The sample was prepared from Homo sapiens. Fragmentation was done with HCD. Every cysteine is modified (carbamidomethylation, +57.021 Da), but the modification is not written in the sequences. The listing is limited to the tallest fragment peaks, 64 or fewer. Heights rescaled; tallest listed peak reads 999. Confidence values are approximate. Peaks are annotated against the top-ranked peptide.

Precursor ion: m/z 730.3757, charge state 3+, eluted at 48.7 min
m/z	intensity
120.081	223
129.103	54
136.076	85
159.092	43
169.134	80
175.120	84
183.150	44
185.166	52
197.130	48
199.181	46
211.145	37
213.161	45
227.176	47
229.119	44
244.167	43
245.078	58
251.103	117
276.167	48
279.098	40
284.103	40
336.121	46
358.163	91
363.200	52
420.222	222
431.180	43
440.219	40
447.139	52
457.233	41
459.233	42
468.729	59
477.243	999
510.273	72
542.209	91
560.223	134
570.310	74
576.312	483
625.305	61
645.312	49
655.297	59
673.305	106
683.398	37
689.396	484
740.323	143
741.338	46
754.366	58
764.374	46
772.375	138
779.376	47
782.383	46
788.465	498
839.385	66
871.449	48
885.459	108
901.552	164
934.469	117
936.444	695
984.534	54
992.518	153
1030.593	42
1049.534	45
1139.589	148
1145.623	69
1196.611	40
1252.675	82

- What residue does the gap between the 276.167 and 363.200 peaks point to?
  Here the gap is 87.033, a match for serine (S) with its residue mass of 87.032.

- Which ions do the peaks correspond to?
  477.24 [y5], 788.47 [y8], 689.40 [y7], 576.31 [y6], 420.22 [y4], 901.55 [y9], 885.46 [b16++], 358.16 [internal IDE], 175.12 [y1], 1145.62 [y11], 245.08 [b2], 185.17 [internal IV-CO], 363.20 [y3], 276.17 [y2], 213.16 [internal IV], 229.12 [internal DL], 431.18 [internal SDID], 1030.59 [y10], 459.23 [y5-H2O], 457.23 [internal DEIV]

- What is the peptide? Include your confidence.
  [+42.0106]-DSDLKKSDIDEIVLVGGSTR
How sure: 0.90
Runners-up: none
Further peaks fit a co-eluting peptide: RPTPQDSPIFLPVDDTSFR [z=3] - 510.27 [y4], 740.32 [y6], 782.38 [b7], 936.44 [y8], 992.52 [b9], 1049.53 [y9], 1139.59 [b10], 1252.68 [b11]